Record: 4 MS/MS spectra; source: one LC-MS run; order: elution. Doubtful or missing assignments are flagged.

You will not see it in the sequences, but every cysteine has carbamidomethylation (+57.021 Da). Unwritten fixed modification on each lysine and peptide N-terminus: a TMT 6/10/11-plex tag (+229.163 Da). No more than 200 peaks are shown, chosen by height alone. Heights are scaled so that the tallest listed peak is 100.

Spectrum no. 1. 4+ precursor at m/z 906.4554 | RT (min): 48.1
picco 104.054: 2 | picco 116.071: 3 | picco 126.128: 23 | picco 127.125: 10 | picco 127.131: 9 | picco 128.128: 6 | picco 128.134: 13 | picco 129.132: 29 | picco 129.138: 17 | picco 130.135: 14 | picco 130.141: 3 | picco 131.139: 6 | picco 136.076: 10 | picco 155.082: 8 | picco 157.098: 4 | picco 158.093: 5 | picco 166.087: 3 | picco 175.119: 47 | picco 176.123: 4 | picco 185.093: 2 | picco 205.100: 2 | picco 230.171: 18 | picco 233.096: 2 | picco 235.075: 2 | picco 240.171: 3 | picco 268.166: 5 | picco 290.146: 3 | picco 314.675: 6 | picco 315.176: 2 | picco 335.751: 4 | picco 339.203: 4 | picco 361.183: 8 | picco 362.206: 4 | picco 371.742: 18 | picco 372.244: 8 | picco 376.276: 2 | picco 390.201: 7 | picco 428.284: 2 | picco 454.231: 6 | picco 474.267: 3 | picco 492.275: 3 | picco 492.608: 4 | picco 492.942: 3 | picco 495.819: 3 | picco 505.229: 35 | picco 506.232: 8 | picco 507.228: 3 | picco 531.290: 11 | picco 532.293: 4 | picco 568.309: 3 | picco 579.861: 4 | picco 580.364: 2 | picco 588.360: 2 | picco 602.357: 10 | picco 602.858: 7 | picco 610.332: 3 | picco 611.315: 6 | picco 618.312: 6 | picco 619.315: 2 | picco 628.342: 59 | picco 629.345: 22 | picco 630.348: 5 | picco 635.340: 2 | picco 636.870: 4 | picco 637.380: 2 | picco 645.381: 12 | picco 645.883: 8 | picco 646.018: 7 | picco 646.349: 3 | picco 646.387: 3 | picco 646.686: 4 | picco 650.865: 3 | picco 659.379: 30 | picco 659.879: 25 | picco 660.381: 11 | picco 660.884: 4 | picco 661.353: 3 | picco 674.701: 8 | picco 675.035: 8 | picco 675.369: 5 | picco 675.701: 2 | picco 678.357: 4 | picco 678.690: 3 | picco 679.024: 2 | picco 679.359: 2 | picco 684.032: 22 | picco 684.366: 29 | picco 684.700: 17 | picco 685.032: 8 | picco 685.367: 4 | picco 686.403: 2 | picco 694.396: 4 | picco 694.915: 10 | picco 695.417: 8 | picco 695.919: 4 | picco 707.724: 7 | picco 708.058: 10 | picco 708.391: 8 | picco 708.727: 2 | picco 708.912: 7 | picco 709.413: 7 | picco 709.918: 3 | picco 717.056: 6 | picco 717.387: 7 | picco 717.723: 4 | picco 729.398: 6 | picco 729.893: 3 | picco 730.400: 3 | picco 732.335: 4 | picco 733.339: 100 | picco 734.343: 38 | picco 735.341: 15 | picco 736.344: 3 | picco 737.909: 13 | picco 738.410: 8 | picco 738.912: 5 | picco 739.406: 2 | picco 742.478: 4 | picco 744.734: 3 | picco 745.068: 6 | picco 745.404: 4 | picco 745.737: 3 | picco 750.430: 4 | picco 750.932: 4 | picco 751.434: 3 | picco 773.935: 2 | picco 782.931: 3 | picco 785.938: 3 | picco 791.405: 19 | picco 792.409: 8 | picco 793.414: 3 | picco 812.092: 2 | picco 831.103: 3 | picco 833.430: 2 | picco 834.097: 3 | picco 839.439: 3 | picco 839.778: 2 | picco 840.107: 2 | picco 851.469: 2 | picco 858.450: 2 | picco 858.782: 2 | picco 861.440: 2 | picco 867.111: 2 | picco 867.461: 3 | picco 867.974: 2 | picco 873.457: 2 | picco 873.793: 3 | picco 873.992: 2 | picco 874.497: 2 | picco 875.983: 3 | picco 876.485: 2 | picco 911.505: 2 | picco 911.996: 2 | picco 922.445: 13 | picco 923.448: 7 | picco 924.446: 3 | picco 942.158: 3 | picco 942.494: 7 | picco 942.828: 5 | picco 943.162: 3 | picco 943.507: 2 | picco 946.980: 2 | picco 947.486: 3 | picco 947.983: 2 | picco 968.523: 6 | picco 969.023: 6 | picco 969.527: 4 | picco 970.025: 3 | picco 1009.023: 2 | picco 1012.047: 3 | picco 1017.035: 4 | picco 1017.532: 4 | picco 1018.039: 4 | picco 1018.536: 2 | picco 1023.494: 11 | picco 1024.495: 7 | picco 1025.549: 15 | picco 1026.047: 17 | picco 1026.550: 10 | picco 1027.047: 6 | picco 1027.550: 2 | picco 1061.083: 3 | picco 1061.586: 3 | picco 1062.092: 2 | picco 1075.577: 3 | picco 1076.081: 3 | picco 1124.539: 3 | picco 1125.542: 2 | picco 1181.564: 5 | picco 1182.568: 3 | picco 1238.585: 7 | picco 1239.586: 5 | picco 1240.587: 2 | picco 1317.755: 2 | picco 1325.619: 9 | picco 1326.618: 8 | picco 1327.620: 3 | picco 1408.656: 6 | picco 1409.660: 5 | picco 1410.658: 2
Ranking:
1) CDIDIRKDLYANNVM[Oxidation]SGGTTMYPGIADR at M+2 (confident)
PTMs: oxidation on M15 | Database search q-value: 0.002
Fragment ions: 175.119 is y1; 290.146 is y2; 361.183 is y3; 474.267 is y4; 531.290 is y5; 628.342 is y6; 314.675 is y6++; 791.405 is y7; 922.445 is y8; 1023.494 is y9; 1124.539 is y10; 1181.564 is y11; 1238.585 is y12; 1325.619 is y13; 390.201 is b1; 505.229 is b2; 618.312 is b3; 733.339 is b4; 737.909 is b8++; 492.275 is b8+++; 875.983 is b10++; 911.505 is b11++; 968.523 is b12++; 646.018 is b12+++; 1025.549 is b13++; 684.032 is b13+++; 717.056 is b14+++; 158.093 is y1-NH3; 610.332 is y6-H2O; 611.315 is y6-NH3; 1408.656 is y14-CH4SO; 729.398 is b8-NH3++; 785.938 is b9-NH3++; 1017.035 is b13-NH3++; 362.206 is a1; 155.082 is int. PG; 205.100 is int. TM-CO; 233.096 is int. TM; 235.075 is int. M[Oxidation]S; 268.166 is int. PGI; 339.203 is int. PGIA; 454.231 is int. PGIAD; 742.478 is int. DIRK; 104.054 is M immonium; 136.076 is Y immonium; 230.171 is intact tag; 126.128 is reporter ion; 127.125 is reporter ion; 127.131 is reporter ion; 128.128 is reporter ion; 128.134 is reporter ion; 129.132 is reporter ion; 129.138 is reporter ion; 130.135 is reporter ion; 130.141 is reporter ion; 131.139 is reporter ion; 176.123 is y1 isotope; 315.176 is y6++ isotope; 492.608 is b8+++ isotope; 492.942 is b8+++ 2nd isotope; 506.232 is b2 isotope; 532.293 is y5 isotope; 619.315 is b3 isotope; 629.345 is y6 isotope; 630.348 is y6 2nd isotope; 646.349 is b12+++ isotope; 646.686 is b12+++ 2nd isotope; 684.366 is b13+++ isotope; 684.700 is b13+++ 2nd isotope; 685.032 is b13+++ 3rd isotope; 717.387 is b14+++ isotope; 717.723 is b14+++ 2nd isotope; 729.893 is b8-NH3++ isotope; 730.400 is b8-NH3++ 2nd isotope; 734.343 is b4 isotope; 735.341 is b4 2nd isotope; 736.344 is b4 3rd isotope; 738.410 is b8++ isotope; 738.912 is b8++ 2nd isotope; 792.409 is y7 isotope; 793.414 is y7 2nd isotope; 876.485 is b10++ isotope; 923.448 is y8 isotope; 924.446 is y8 2nd isotope; 969.023 is b12++ isotope; 969.527 is b12++ 2nd isotope; 970.025 is b12++ 3rd isotope; 1017.532 is b13-NH3++ isotope; 1018.039 is b13-NH3++ 2nd isotope; 1018.536 is b13-NH3++ 3rd isotope; 1024.495 is y9 isotope; 1026.047 is b13++ isotope; 1026.550 is b13++ 2nd isotope; 1027.047 is b13++ 3rd isotope; 1125.542 is y10 isotope; 1182.568 is y11 isotope; 1239.586 is y12 isotope; 1240.587 is y12 2nd isotope; 1326.618 is y13 isotope; 1327.620 is y13 2nd isotope; 1409.660 is y14-CH4SO isotope; 1410.658 is y14-CH4SO 2nd isotope

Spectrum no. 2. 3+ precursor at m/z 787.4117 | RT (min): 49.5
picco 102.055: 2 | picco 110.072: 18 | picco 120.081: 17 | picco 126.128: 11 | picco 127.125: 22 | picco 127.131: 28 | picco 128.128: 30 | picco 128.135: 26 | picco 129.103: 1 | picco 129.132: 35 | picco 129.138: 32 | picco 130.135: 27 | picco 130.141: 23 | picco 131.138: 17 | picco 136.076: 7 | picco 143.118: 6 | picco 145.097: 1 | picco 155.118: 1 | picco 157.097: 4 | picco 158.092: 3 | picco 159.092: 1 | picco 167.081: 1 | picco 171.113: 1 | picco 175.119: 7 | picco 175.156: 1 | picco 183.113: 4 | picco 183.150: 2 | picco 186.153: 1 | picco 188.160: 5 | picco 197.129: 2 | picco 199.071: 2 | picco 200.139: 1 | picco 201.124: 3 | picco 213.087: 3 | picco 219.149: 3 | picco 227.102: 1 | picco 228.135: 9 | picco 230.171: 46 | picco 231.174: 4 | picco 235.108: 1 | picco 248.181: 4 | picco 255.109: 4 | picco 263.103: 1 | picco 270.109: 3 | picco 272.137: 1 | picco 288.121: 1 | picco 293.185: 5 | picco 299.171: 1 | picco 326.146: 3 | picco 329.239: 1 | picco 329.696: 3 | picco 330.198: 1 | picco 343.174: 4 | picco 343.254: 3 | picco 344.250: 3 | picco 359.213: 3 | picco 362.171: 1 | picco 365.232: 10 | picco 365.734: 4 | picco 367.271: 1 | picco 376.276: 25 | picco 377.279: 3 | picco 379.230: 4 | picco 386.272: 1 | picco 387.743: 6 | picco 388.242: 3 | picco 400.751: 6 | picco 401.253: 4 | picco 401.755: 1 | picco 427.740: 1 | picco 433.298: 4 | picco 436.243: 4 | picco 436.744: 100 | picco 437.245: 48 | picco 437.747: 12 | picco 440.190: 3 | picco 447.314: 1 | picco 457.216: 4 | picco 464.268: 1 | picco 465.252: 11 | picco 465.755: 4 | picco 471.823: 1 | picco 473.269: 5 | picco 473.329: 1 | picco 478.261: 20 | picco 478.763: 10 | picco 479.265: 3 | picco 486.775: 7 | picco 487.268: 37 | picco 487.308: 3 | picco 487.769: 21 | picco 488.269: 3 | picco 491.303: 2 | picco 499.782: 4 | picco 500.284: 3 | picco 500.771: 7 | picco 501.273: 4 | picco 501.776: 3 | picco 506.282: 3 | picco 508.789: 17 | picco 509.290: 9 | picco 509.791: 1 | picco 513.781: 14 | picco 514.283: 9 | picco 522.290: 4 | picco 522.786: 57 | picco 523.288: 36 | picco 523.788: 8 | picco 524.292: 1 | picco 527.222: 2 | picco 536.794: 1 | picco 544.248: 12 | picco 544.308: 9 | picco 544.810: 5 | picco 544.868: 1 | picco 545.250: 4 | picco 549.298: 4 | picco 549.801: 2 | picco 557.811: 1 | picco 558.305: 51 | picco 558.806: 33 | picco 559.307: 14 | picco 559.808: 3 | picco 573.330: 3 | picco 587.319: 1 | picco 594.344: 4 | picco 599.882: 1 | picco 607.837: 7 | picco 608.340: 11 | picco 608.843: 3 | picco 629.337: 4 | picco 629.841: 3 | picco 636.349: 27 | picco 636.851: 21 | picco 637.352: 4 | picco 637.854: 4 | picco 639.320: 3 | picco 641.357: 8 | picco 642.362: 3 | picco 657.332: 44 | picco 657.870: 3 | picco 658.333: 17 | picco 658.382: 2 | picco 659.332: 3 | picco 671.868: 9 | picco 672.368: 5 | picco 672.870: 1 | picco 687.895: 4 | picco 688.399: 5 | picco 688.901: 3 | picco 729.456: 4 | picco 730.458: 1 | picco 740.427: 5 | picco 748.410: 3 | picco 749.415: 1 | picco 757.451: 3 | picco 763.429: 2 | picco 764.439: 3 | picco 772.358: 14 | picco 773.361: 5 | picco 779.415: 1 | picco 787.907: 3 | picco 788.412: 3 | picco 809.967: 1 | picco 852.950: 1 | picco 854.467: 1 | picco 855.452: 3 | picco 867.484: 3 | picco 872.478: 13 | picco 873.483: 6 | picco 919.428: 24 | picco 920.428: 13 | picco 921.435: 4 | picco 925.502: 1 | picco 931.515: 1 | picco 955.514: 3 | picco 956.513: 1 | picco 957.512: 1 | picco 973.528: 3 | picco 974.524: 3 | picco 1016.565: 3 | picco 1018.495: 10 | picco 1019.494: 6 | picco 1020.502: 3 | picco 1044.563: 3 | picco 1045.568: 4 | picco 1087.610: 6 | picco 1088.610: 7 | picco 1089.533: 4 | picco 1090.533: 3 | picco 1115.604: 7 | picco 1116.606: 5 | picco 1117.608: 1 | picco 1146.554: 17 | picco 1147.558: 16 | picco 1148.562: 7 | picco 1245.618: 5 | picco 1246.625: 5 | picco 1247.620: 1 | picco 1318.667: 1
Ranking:
1) RGTGGVDTAAVGAVFDISNAD[Dehydrated]R (probable)
PTMs: dehydration on D21 | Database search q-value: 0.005
Fragment ions: 175.119 is y1; 272.137 is y2; 343.174 is y3; 457.216 is y4; 544.248 is y5; 657.332 is y6; 772.358 is y7; 919.428 is y8; 1018.495 is y9; 1089.533 is y10; 1146.554 is y11; 1245.618 is y12; 386.272 is b1; 658.382 is b5; 329.696 is b5++; 757.451 is b6; 379.230 is b6++; 872.478 is b7; 436.744 is b7++; 973.528 is b8; 487.268 is b8++; 1044.563 is b9; 522.786 is b9++; 1115.604 is b10; 558.305 is b10++; 607.837 is b11++; 636.349 is b12++; 671.868 is b13++; 158.092 is y1-NH3; 255.109 is y2-NH3; 326.146 is y3-NH3; 440.190 is y4-NH3; 527.222 is y5-NH3; 639.320 is y6-H2O; 641.357 is b5-NH3; 740.427 is b6-NH3; 854.467 is b7-H2O; 855.452 is b7-NH3; 427.740 is b7-H2O++; 955.514 is b8-H2O; 478.261 is b8-H2O++; 513.781 is b9-H2O++; 549.298 is b10-H2O++; 729.456 is a6; 1016.565 is a9; 1087.610 is a10; 129.103 is int. GV-CO; 143.118 is int. AV-CO; 157.097 is int. GV; 171.113 is int. AV; 183.113 is int. IS-H2O; 201.124 is int. IS; 228.135 is int. AVG; 235.108 is int. FD-CO; 263.103 is int. FD; 270.109 is int. DTA-H2O; 288.121 is int. DTA; 299.171 is int. AAVG; 362.171 is int. VFD; 120.081 is F immonium; 230.171 is intact tag; 126.128 is reporter ion; 127.125 is reporter ion; 127.131 is reporter ion; 128.128 is reporter ion; 128.135 is reporter ion; 129.132 is reporter ion; 129.138 is reporter ion; 130.135 is reporter ion; 130.141 is reporter ion; 131.138 is reporter ion; 231.174 is intact tag isotope; 330.198 is b5++ isotope; 437.245 is b7++ isotope; 437.747 is b7++ 2nd isotope; 478.763 is b8-H2O++ isotope; 479.265 is b8-H2O++ 2nd isotope; 487.769 is b8++ isotope; 488.269 is b8++ 2nd isotope; 514.283 is b9-H2O++ isotope; 523.288 is b9++ isotope; 523.788 is b9++ 2nd isotope; 524.292 is b9++ 3rd isotope; 549.801 is b10-H2O++ isotope; 558.806 is b10++ isotope; 559.307 is b10++ 2nd isotope; 559.808 is b10++ 3rd isotope; 608.340 is b11++ isotope; 608.843 is b11++ 2nd isotope; 636.851 is b12++ isotope; 637.352 is b12++ 2nd isotope; 637.854 is b12++ 3rd isotope; 642.362 is b5-NH3 isotope; 658.333 is y6 isotope; 659.332 is y6 2nd isotope; 672.368 is b13++ isotope; 672.870 is b13++ 2nd isotope; 730.458 is a6 isotope; 773.361 is y7 isotope; 873.483 is b7 isotope; 920.428 is y8 isotope; 921.435 is y8 2nd isotope; 956.513 is b8-H2O isotope; 957.512 is b8-H2O 2nd isotope; 1019.494 is y9 isotope; 1020.502 is y9 2nd isotope; 1045.568 is b9 isotope; 1088.610 is a10 isotope; 1090.533 is y10 isotope; 1116.606 is b10 isotope; 1117.608 is b10 2nd isotope; 1147.558 is y11 isotope; 1148.562 is y11 2nd isotope; 1246.625 is y12 isotope; 1247.620 is y12 2nd isotope

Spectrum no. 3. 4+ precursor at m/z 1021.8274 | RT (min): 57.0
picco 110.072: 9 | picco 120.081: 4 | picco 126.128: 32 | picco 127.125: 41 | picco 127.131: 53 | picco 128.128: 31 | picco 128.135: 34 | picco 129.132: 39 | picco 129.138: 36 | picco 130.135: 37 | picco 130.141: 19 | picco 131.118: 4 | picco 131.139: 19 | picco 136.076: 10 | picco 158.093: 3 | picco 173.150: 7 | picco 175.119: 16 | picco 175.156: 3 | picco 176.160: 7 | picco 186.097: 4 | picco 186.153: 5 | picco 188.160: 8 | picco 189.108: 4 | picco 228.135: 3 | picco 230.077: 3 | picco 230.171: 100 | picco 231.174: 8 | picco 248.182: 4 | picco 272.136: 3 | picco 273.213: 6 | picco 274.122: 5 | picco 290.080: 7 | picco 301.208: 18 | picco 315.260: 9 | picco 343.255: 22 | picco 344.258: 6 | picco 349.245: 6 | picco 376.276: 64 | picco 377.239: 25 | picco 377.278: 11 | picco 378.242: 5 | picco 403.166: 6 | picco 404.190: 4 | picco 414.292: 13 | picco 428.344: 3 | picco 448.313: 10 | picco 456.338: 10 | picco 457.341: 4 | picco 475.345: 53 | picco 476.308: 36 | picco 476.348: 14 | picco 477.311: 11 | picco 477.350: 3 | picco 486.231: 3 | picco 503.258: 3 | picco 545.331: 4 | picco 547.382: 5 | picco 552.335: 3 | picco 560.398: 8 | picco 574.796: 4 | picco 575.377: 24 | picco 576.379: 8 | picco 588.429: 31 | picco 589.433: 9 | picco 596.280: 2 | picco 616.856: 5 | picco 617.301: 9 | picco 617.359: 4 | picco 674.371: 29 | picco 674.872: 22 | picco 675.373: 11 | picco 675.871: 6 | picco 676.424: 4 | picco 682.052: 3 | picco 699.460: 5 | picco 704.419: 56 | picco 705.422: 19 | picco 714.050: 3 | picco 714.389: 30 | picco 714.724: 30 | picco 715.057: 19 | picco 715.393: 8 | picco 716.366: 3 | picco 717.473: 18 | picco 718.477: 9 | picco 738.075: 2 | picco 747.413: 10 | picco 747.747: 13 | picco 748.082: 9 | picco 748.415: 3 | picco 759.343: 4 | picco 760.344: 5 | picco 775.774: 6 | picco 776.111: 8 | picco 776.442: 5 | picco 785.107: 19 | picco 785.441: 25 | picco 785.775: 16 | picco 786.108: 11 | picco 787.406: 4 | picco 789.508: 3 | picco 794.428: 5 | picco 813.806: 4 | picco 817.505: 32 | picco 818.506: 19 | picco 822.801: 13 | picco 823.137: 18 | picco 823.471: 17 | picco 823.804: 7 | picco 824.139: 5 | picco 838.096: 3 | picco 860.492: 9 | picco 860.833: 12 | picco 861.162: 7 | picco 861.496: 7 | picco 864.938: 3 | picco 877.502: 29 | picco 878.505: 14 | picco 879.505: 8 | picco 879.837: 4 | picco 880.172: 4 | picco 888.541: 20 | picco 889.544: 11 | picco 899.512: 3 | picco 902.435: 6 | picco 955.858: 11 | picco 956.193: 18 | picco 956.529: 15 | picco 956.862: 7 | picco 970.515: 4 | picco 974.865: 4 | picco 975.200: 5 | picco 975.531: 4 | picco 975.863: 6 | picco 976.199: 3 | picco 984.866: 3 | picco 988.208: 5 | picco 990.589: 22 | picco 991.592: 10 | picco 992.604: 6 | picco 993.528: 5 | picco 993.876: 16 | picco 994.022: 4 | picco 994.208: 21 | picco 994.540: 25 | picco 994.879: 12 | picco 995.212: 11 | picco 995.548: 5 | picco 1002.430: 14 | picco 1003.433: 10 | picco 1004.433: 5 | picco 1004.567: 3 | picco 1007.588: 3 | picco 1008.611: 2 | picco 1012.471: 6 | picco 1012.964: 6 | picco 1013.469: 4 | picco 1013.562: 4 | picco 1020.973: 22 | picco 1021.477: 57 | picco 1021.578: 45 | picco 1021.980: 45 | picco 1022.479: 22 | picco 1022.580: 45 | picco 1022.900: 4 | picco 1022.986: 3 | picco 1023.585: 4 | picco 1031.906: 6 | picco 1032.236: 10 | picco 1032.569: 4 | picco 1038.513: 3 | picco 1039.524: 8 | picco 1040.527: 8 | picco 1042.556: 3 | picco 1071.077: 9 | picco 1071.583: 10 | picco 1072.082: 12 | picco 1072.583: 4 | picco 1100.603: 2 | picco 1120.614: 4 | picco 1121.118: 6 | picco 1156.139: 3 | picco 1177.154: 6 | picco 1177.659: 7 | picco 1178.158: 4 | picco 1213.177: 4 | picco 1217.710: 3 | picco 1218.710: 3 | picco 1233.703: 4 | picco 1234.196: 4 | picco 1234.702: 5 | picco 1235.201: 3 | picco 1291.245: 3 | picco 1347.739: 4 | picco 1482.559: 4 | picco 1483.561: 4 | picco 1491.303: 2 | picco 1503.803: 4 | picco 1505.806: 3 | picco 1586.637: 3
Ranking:
1) AIMGSGKEDYTGKDVLILGGGDGGILCEIVK at M+2 (confident)
PTMs: only the fixed ones | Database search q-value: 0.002
Fragment ions: 376.276 is y1; 475.345 is y2; 588.429 is y3; 717.473 is y4; 877.502 is y5; 990.589 is y6; 1217.710 is y9; 1503.803 is y13; 301.208 is b1; 414.292 is b2; 545.331 is b3; 552.335 is b7++; 616.856 is b8++; 1347.739 is b9; 674.371 is b9++; 1013.562 is b13++; 1071.077 is b14++; 714.389 is b14+++; 1120.614 is b15++; 747.413 is b15+++; 1177.154 is b16++; 785.107 is b16+++; 1233.703 is b17++; 822.801 is b17+++; 860.492 is b18+++; 955.858 is b22+++; 974.865 is b23+++; 993.876 is b24+++; 699.460 is y4-H2O; 1004.567 is b13-H2O++; 273.213 is a1; 228.135 is int. LGG; 230.077 is int. GGD; 274.122 is int. LC; 290.080 is int. CE; 403.166 is int. LCE; 136.076 is Y immonium; 230.171 is intact tag; 126.128 is reporter ion; 127.125 is reporter ion; 127.131 is reporter ion; 128.128 is reporter ion; 128.135 is reporter ion; 129.132 is reporter ion; 129.138 is reporter ion; 130.135 is reporter ion; 130.141 is reporter ion; 131.139 is reporter ion; 231.174 is intact tag isotope; 377.278 is y1 isotope; 476.348 is y2 isotope; 477.350 is y2 2nd isotope; 589.433 is y3 isotope; 617.359 is b8++ isotope; 674.872 is b9++ isotope; 675.373 is b9++ 2nd isotope; 675.871 is b9++ 3rd isotope; 714.724 is b14+++ isotope; 715.057 is b14+++ 2nd isotope; 715.393 is b14+++ 3rd isotope; 718.477 is y4 isotope; 747.747 is b15+++ isotope; 748.082 is b15+++ 2nd isotope; 748.415 is b15+++ 3rd isotope; 785.441 is b16+++ isotope; 785.775 is b16+++ 2nd isotope; 786.108 is b16+++ 3rd isotope; 823.137 is b17+++ isotope; 823.471 is b17+++ 2nd isotope; 823.804 is b17+++ 3rd isotope; 860.833 is b18+++ isotope; 861.162 is b18+++ 2nd isotope; 861.496 is b18+++ 3rd isotope; 878.505 is y5 isotope; 879.505 is y5 2nd isotope; 956.193 is b22+++ isotope; 956.529 is b22+++ 2nd isotope; 956.862 is b22+++ 3rd isotope; 975.200 is b23+++ isotope; 975.531 is b23+++ 2nd isotope; 975.863 is b23+++ 3rd isotope; 991.592 is y6 isotope; 994.208 is b24+++ isotope; 994.540 is b24+++ 2nd isotope; 994.879 is b24+++ 3rd isotope; 1071.583 is b14++ isotope; 1072.082 is b14++ 2nd isotope; 1072.583 is b14++ 3rd isotope; 1121.118 is b15++ isotope; 1177.659 is b16++ isotope; 1178.158 is b16++ 2nd isotope; 1218.710 is y9 isotope; 1234.196 is b17++ isotope; 1234.702 is b17++ 2nd isotope; 1235.201 is b17++ 3rd isotope

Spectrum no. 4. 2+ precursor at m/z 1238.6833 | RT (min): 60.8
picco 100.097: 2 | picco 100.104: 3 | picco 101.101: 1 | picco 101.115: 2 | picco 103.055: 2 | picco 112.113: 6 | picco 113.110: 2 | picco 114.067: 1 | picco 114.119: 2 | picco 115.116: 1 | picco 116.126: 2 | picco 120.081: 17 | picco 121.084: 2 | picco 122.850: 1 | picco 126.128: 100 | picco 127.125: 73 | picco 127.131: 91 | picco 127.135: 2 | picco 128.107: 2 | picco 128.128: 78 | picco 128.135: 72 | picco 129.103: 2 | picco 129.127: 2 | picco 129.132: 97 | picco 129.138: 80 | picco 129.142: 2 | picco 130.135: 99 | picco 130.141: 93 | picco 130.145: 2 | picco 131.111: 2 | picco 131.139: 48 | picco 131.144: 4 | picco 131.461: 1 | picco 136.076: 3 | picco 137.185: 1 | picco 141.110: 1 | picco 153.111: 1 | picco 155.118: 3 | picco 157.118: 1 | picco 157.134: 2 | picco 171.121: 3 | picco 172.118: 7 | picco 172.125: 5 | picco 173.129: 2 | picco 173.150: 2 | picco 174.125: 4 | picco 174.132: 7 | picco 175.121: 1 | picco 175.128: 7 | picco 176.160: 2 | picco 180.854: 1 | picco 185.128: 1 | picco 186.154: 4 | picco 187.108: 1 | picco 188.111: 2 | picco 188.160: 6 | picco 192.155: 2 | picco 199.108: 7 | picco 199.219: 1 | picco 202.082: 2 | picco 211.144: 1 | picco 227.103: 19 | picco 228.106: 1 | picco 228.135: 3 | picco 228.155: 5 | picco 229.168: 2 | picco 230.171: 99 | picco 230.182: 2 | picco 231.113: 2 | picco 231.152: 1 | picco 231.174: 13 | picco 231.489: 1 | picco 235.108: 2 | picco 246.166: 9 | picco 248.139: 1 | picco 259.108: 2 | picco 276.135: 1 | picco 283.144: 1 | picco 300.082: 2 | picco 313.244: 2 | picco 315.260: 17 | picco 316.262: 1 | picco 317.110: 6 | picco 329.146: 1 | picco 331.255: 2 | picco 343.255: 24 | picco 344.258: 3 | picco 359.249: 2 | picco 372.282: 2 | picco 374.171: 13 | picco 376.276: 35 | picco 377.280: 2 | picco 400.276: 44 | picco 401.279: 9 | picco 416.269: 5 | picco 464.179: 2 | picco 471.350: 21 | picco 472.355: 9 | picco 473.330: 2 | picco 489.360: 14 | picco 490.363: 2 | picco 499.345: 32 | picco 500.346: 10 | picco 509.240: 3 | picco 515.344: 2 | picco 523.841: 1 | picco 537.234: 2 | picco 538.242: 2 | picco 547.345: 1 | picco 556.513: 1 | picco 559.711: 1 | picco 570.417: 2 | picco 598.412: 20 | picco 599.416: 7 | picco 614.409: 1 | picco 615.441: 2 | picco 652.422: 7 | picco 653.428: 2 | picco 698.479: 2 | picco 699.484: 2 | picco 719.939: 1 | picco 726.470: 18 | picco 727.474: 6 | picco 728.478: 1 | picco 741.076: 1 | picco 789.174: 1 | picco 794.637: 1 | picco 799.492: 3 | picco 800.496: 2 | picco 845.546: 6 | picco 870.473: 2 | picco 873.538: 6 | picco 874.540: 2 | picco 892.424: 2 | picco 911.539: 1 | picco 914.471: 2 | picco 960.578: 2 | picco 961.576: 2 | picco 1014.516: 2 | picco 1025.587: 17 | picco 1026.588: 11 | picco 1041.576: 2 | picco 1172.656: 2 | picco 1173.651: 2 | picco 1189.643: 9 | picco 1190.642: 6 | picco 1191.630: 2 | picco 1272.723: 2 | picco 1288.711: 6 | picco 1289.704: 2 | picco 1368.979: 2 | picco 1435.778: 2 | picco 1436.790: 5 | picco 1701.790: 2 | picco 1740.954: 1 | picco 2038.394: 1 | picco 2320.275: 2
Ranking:
1) IGVVQFSNDVFP[Oxidation]EFYLK (likely)
Fragment ions: 376.276 is y1; 489.360 is y2; 652.422 is y3; 799.492 is y4; 1041.576 is y6; 343.255 is b1; 400.276 is b2; 499.345 is b3; 598.412 is b4; 726.470 is b5; 873.538 is b6; 960.578 is b7; 1189.643 is b9; 1288.711 is b10; 1435.778 is b11; 359.249 is y1-NH3; 315.260 is a1; 372.282 is a2; 471.350 is a3; 570.417 is a4; 698.479 is a5; 845.546 is a6; 202.082 is int. SN; 228.135 is int. VQ; 235.108 is int. FS; 248.139 is int. QF-CO; 276.135 is int. QF; 317.110 is int. SND; 329.146 is int. NDV; 464.179 is int. FSND; 537.234 is int. FP[Oxidation]EF; 120.081 is F immonium; 136.076 is Y immonium; 230.171 is intact tag; 126.128 is reporter ion; 127.125 is reporter ion; 127.131 is reporter ion; 127.135 is reporter ion; 128.128 is reporter ion; 128.135 is reporter ion; 129.127 is reporter ion; 129.132 is reporter ion; 129.138 is reporter ion; 129.142 is reporter ion; 130.135 is reporter ion; 130.141 is reporter ion; 130.145 is reporter ion; 131.139 is reporter ion; 131.144 is reporter ion; 121.084 is F immonium isotope; 316.262 is a1 isotope; 344.258 is b1 isotope; 377.280 is y1 isotope; 401.279 is b2 isotope; 472.355 is a3 isotope; 490.363 is y2 isotope; 500.346 is b3 isotope; 599.416 is b4 isotope; 653.428 is y3 isotope; 727.474 is b5 isotope; 728.478 is b5 2nd isotope; 800.496 is y4 isotope; 874.540 is b6 isotope; 961.576 is b7 isotope; 1190.642 is b9 isotope; 1289.704 is b10 isotope

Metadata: Source species: Mus musculus. Sample conditions: strain: C57BL/6 background; material: tibialis anterior muscle; health: mixed: healthy and Duchenne muscular dystrophy models; time: 16 weeks of age; multiplexed genotypes: wild type, mdx, mdx52 (3 mice each); fraction: IEF fraction 44. Protease: trypsin. MS/MS on Q Exactive, fragmentation by HCD.